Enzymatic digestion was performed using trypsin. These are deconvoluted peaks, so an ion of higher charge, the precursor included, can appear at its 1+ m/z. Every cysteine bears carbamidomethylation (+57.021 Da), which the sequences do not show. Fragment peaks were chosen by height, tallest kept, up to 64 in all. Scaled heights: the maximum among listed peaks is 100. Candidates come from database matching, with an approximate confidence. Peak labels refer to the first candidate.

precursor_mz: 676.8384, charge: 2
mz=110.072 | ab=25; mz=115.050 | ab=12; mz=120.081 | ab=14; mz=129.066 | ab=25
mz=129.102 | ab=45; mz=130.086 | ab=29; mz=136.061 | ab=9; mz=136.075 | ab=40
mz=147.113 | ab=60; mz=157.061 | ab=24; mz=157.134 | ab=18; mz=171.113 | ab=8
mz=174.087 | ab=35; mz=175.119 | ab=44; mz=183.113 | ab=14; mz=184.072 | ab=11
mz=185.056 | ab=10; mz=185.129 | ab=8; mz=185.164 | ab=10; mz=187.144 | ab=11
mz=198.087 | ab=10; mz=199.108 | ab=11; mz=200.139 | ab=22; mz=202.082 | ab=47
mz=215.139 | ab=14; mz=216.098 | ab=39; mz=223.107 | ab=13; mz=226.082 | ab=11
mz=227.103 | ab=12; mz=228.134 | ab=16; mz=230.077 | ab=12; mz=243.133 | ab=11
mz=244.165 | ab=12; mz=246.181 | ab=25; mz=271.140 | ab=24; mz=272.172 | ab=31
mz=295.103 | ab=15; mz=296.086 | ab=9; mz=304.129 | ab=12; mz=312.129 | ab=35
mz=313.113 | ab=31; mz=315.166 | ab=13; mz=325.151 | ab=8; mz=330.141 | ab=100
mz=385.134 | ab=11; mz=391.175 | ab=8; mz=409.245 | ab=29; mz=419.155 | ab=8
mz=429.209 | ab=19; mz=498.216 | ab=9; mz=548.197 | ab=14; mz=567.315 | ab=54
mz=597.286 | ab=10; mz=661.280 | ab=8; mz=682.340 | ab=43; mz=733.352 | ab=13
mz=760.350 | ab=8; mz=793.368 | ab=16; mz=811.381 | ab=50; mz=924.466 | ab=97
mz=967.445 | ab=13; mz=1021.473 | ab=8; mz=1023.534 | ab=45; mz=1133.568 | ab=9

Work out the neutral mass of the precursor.
1351.662 Da [(m/z − 1.00728) × 2].

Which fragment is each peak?
y1-H2O: 129.10
y1-NH3: 130.09
Imm-Y: 136.08
y1: 147.11
a2: 174.09
b2-H2O: 184.07
b2-NH3: 185.06
int(SQ-H2O): 198.09
int(QV-CO): 200.14
b2: 202.08
int(LE-CO): 215.14
int(SQ): 216.10
int(QV): 228.13
int(LE): 243.13
y2: 246.18
b3-H2O: 312.13
b3-NH3: 313.11
int(SQV): 315.17
b3: 330.14
y3: 409.25
b4: 429.21
y5: 567.32
y6: 682.34
y7-H2O: 793.37
y7: 811.38
y8: 924.47
y9: 1023.53

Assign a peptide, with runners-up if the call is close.
- NSQVLEDGTYVK (99%)

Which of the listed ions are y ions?
y1, y2, y3, y5, y6, y7, y8 and y9.

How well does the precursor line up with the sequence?
A theoretical m/z of 676.8383 puts the error at +0.2 ppm.